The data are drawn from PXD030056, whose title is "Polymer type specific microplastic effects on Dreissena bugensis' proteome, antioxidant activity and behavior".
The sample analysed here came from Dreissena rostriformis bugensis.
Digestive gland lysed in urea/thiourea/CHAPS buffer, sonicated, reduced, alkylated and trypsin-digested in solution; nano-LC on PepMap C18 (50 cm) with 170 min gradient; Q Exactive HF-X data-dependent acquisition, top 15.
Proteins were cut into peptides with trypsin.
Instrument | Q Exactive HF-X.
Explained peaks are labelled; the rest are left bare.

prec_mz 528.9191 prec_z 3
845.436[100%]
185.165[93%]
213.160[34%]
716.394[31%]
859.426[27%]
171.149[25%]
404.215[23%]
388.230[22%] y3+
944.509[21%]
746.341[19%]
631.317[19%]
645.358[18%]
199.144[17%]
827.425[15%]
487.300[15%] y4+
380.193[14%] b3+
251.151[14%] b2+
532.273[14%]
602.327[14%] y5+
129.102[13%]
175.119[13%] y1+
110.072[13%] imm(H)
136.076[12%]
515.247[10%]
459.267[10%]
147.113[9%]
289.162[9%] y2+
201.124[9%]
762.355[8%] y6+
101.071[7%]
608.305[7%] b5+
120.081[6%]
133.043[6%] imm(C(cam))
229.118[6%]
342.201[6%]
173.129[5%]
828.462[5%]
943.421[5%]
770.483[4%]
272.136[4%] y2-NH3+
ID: LHEIDTNC[Carbamidomethyl]DVVNR (secure, 99%)
Matched intensity: 20%
Bond coverage: 9 of 12
Protein match: Ras-related protein Rab-35 (DPMN_013701, A0A9D4N7V3)
Protein positions: 144-156
Observed mass: 1583.735 Da
Specificity: one end was not made by the enzyme
Order taken from the database: L1-H2, I4-D5, T6-N7